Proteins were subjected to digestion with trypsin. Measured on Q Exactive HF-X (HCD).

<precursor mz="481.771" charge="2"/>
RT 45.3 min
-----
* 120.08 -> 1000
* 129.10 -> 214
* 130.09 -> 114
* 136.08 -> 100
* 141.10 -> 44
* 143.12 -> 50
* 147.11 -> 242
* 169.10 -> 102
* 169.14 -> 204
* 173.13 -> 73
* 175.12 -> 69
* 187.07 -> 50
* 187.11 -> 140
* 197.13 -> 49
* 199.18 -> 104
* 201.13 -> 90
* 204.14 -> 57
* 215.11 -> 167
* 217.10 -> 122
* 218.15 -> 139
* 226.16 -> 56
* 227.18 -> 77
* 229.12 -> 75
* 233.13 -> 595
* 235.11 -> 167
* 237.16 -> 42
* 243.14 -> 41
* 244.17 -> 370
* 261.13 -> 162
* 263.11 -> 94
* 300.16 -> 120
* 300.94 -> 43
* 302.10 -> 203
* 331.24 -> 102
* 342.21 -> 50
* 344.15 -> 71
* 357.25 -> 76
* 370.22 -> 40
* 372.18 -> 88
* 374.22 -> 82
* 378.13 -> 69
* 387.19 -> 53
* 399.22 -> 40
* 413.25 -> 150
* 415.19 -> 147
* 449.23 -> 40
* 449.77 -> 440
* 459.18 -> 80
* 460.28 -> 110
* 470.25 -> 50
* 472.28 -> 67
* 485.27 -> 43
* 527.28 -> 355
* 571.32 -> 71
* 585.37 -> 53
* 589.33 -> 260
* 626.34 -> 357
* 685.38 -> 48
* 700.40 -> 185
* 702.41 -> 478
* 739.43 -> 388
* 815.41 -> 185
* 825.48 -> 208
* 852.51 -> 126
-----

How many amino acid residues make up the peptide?
A total of 8 residues.

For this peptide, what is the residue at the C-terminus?
The residue is lysine (K).

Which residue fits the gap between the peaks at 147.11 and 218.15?
Between the peaks lies a gap of 71.04, matching alanine (A), for which the residue mass is 71.04.

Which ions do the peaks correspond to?
mz,ion
147.11,y1 +K
218.15,y2 +A
331.24,y3 +L
460.28,y4 +E
589.33,y5 +E
702.41,y6 +L
261.13,b2 +M(ox)L
374.22,b3 +L
129.10,y1-H2O
130.09,y1-NH3
201.13,y2-NH3
571.32,y5-H2O
197.13,b2-CH4SO
233.13,a2
449.77,parent-CH4SO^2+
372.18,int(LEE)
485.27,int(LLEE)

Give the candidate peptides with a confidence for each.
1. M(ox)LLEELAK, probability 99%
Apparently also in the isolation window: FDDIDLPK (2+), giving y2 244.17, b2 263.11, y3 357.25, b3 378.13, y4 472.28, y5 585.37, y6 700.40